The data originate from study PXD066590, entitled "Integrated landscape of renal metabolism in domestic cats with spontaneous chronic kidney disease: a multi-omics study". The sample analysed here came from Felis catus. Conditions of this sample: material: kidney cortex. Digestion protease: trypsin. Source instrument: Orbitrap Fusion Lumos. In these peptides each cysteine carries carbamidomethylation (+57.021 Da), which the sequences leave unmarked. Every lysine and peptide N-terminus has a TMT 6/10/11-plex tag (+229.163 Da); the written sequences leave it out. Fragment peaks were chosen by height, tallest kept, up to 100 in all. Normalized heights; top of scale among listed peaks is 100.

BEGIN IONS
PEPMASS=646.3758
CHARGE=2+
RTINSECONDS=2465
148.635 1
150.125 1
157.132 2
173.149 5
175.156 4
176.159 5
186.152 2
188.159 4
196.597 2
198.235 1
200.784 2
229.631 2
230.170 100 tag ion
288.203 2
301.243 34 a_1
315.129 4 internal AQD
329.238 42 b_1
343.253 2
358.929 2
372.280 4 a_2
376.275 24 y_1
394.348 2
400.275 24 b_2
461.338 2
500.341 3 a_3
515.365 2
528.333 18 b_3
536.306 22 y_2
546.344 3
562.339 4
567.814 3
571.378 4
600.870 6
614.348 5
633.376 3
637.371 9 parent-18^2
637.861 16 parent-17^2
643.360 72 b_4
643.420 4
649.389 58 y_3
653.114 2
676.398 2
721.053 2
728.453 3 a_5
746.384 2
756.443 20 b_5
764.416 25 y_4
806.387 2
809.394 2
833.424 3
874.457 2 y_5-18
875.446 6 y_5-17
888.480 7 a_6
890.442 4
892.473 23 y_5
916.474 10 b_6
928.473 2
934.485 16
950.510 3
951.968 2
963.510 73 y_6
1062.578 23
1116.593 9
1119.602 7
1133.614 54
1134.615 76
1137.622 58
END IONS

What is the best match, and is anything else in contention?
VAQDLCK 99%

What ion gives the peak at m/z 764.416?
That peak, m/z 764.416, is y_4: the last 4 residues (DLCK), charge 1+.

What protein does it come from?
Electron transfer flavoprotein subunit alpha, mitochondrial (ETFA, A0ABI7Y222), residues 148 to 154.